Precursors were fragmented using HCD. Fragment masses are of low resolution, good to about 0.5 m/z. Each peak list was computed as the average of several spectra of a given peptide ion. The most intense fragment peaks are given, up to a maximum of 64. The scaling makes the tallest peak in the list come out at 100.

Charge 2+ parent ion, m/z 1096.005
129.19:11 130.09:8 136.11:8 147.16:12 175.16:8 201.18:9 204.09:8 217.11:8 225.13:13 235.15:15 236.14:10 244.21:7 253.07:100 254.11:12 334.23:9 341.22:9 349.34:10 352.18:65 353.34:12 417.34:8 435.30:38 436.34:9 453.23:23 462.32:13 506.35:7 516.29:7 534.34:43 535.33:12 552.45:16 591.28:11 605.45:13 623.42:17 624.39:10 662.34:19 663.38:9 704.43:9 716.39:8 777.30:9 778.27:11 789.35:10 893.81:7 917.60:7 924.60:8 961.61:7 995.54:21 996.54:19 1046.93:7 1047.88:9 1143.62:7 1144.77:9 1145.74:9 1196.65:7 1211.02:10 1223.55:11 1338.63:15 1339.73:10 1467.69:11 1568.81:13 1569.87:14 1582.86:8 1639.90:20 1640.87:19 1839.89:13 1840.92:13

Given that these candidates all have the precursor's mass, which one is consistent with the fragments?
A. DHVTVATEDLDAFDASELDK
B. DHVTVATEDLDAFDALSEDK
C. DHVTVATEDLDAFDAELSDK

C, that is, DHVTVATEDLDAFDAELSDK. How many b and y ions match? 18 for A, 18 for B and 20 for C.

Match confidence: 99%
Ion assignments:
y1 147.16
y3 349.34
y4 462.32
y5 591.28
y6 662.34
y7 777.30
y8 924.60
y9 995.54
y11 1223.55
y12 1338.63
y13 1467.69
y14 1568.81
y15 1639.90
y17 1839.89
b2 253.07
b3 352.18
b4 453.23
b5 552.45
b6 623.42
b11 1196.65
y1-H2O 129.19
y2-H2O 244.21
b2-H2O 235.15
b3-H2O 334.23
b4-H2O 435.30
b5-H2O 534.34
b6-H2O 605.45
a2 225.13
b3 13C 353.34
b4-H2O 13C 436.34
b5-H2O 13C 535.33
y6 13C 663.38
y12 13C 1339.73
y14 13C 1569.87
y15 13C 1640.87
y17 13C 1840.92